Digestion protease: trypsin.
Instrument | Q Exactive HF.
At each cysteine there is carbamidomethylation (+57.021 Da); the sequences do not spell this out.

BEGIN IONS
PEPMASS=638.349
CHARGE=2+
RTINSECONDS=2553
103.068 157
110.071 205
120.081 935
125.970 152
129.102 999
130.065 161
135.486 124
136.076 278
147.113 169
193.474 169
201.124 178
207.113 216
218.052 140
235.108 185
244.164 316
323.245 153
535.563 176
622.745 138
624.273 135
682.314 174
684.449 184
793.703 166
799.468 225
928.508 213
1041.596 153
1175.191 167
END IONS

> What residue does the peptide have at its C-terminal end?
K, that is, lysine.

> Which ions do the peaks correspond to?
y1 = 147.11 | y2 = 244.16 | y7 = 799.47 | y8 = 928.51 | y9 = 1041.60 | b2 = 235.11 | y1-H2O = 129.10 | a2 = 207.11 | int(SI) = 201.12 | immonium F = 120.08

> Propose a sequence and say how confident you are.
  FSIEDLKAQPK: 0.99

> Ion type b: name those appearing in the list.
b2.

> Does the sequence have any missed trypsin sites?
Yes, 1; the enzyme did not cut after K7.

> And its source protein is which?
Thymocyte nuclear protein 1 (THYN1, Q9P016), residues 75 to 85.